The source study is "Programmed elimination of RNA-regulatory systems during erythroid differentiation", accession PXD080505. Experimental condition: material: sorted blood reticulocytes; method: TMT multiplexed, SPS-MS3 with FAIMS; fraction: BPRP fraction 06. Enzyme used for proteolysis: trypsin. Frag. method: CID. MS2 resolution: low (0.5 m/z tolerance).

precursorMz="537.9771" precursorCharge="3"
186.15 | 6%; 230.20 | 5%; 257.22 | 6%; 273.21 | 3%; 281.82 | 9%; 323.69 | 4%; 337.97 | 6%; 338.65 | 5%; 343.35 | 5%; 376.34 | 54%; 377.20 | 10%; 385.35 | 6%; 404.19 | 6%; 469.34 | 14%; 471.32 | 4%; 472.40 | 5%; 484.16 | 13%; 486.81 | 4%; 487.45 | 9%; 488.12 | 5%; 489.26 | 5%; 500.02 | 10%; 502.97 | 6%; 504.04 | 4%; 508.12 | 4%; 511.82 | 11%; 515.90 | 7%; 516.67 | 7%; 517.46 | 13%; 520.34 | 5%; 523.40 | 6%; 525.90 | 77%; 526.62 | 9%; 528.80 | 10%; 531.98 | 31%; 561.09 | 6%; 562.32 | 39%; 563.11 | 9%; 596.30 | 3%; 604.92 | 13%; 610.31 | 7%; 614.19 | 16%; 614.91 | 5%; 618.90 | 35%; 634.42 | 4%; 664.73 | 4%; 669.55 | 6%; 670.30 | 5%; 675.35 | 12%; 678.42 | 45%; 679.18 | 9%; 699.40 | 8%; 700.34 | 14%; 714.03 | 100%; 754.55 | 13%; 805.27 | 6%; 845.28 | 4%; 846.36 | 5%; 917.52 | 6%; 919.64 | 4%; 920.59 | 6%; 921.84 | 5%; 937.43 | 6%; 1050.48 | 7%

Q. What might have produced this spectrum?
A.
#1 NAAQRPLGELWK(tmt) (confidence 0.99)

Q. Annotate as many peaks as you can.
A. y2 (562.32), y2²⁺ (281.82), y3 (675.35), y8²⁺ (614.19), y9²⁺ (678.42), y10²⁺ (714.03), y11³⁺ (500.02), b2 (186.15), b3 (257.22), b4 (385.35), b9 (937.43), b9²⁺ (469.34), b10 (1050.48), b10²⁺ (525.90), b11²⁺ (618.90), y1 or b7²⁺ (376.34), precursor-H2O³⁺ (531.98)